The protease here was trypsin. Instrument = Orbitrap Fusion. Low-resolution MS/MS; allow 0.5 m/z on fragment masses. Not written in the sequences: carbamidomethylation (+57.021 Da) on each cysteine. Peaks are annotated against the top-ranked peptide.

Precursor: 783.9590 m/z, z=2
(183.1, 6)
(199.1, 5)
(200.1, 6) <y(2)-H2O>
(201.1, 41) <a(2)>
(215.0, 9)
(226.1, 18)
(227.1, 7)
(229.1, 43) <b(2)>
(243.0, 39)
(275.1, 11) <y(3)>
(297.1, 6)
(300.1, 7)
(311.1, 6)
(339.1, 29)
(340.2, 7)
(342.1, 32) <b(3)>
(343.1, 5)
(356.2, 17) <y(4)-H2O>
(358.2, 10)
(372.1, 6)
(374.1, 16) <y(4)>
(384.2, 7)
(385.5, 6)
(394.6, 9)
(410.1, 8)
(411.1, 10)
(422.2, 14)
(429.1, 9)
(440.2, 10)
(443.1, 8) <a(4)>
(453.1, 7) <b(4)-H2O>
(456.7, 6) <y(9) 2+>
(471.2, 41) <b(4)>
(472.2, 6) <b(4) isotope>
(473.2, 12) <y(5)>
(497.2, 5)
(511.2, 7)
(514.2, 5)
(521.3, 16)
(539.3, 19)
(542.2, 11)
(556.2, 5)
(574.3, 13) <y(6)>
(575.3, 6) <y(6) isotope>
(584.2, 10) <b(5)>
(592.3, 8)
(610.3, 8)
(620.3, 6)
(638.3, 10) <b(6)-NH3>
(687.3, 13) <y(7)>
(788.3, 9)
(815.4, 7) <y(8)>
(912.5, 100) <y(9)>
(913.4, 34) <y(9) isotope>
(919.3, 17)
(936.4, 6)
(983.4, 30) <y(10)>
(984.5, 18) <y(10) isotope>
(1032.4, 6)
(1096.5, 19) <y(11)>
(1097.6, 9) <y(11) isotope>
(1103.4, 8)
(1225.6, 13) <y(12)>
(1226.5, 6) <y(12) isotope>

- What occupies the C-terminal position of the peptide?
  Lysine, K.

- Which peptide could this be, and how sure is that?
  {"DIIELAPQITVVGAK": 0.99}

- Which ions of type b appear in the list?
  b2, b3, b4 and b5.

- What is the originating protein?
  Flavin reductase-like, FMN-binding (Tery_0302, Q119P3), residues 103 to 117.